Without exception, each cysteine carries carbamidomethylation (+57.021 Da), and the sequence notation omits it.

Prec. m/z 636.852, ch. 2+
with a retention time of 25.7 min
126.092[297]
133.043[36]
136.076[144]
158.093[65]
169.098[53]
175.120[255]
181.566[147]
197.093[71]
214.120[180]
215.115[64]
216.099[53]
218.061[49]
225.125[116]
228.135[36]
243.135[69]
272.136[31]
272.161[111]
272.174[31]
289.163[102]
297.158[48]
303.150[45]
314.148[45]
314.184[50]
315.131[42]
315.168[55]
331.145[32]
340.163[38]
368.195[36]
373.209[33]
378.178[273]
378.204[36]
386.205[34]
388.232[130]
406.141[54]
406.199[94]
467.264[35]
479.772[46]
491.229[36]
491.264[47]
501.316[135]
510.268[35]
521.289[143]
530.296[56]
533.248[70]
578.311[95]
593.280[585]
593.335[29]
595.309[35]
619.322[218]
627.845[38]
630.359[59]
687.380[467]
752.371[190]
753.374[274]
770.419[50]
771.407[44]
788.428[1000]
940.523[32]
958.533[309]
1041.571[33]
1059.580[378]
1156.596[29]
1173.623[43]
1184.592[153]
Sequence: VNTK(+42.01)TGEIVNR [99%]
Mods: acetylation on K4 | Matched intensity: 61% | Backbone bonds with an ion: 10 of 10 | Taxon: Saccharomyces cerevisiae | Neutral mass: 1271.689 Da
Annotation:
- 175.12: y1 +R
- 289.16: y2 +N
- 388.23: y3 +V
- 501.32: y4 +I
- 630.36: y5 +E
- 687.38: y6 +G
- 788.43: y7 +T
- 958.53: y8 +K(+42.01)
- 479.77: y8++
- 1059.58: y9 +T
- 530.30: y9++
- 1173.62: y10 +N
- 214.12: b2 +VN
- 315.17: b3 +T
- 158.09: y1-NH3
- 272.14: y2-NH3
- 770.42: y7-H2O
- 771.41: y7-NH3
- 386.21: y7-NH3++
- 940.52: y8-H2O
- 1041.57: y9-H2O
- 521.29: y9-H2O++
- 1156.60: y10-NH3
- 578.31: y10-H2O++
- 197.09: b2-NH3
- 297.16: b3-H2O
- 467.26: b4-H2O
- 627.85: precursor-H2O++
- 216.10: int(NT)
- 225.13: int(EI-H2O)
- 243.14: int(EI)
- 272.16: int(TK(+42.01))
- 373.21: int(TK(+42.01)T)
- 126.09: imm K(ac)-NH3

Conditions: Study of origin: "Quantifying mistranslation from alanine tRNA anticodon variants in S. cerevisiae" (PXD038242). Species of origin: Saccharomyces cerevisiae. The sample: material: cells; medium: medium lacking leucine and uracil. The digesting enzyme was trypsin. The instrument was Orbitrap Eclipse, and the fragmentation method was HCD.